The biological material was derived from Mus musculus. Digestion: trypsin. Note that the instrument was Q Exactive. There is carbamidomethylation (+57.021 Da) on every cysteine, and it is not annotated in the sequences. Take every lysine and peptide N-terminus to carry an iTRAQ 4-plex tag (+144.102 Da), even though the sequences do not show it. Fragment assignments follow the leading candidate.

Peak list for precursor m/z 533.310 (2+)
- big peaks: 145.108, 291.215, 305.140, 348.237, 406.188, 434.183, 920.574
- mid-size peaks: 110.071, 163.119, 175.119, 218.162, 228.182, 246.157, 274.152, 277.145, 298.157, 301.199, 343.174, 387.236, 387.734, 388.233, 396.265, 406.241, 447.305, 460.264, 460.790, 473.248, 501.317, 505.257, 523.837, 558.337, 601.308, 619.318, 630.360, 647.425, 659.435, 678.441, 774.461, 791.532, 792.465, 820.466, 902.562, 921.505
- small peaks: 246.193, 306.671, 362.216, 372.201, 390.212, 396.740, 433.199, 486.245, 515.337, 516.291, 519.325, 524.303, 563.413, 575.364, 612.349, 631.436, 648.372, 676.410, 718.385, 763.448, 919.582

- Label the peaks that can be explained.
  291.22 y1 +K
348.24 y2 +G
447.31 y3 +V
575.36 y4 +Q
676.41 y5 +T
763.45 y6 +S
820.47 y7 +G
246.16 b1 +T
390.21 b3 +GS
619.32 b5 +TQ
718.39 b6 +V
558.34 y4-NH3
372.20 b3-H2O
473.25 b4-H2O
601.31 b5-H2O
218.16 a1
362.22 a3
524.30 p-H2O 2+
145.11 tag ion

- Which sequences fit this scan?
  TGSTQVGK
Confidence in the match: very strong, 99%

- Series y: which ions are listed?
  y1, y2, y3, y4, y5, y6 and y7.

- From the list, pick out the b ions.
  b1, b3, b5 and b6.

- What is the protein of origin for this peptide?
  Aldehyde dehydrogenase 1A1 (Aldh1a1, P24549), residues 245 to 252; number of other genes with the same peptide: 1.